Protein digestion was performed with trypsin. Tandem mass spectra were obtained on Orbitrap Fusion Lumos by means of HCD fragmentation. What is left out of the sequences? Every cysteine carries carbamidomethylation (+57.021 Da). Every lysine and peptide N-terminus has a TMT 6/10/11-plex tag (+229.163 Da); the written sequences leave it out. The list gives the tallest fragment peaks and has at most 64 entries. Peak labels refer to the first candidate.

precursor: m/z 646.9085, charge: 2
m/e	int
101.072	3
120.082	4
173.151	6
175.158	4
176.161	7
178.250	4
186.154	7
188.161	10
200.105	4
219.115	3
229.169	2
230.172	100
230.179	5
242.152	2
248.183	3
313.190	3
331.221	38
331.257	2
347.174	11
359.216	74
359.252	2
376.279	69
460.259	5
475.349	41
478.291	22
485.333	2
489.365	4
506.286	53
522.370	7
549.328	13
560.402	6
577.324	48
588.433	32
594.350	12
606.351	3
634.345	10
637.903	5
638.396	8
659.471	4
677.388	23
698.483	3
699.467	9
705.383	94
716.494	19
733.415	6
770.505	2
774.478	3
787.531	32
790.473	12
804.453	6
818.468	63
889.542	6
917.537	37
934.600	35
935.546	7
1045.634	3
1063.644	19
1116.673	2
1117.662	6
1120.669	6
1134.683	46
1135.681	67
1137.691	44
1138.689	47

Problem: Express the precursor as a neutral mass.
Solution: Neutral mass: 1291.802 Da; formula: (m/z − 1.00728) × 2.

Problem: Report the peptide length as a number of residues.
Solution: Number of residues: 7.

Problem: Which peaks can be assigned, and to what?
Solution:
376.28: y1 +K
475.35: y2 +V
588.43: y3 +L
716.49: y4 +Q
787.53: y5 +A
934.60: y6 +F
359.22: b1 +E
506.29: b2 +F
577.32: b3 +A
705.38: b4 +Q
818.47: b5 +L
917.54: b6 +V
359.25: y1-NH3
698.48: y4-H2O
699.47: y4-NH3
770.51: y5-NH3
331.22: a1
478.29: a2
549.33: a3
677.39: a4
790.47: a5
889.54: a6
637.90: precursor-H2O++
638.40: precursor-NH3++
200.11: int AQ
219.12: int FA
242.15: int QL
313.19: int AQL
347.17: int FAQ
460.26: int FAQL
101.07: Imm-Q
120.08: Imm-F
230.17: tag ion

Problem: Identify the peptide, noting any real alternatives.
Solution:
1. EFAQLVK (98%)

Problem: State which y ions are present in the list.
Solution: y1, y2, y3, y4, y5 and y6.

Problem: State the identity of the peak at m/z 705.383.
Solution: The peak at m/z 705.383 comes from b4, that is, the first 4 residues (EFAQ), charge 1+.

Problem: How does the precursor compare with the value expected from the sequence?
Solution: Expected m/z 646.9026; deviation +9.2 ppm.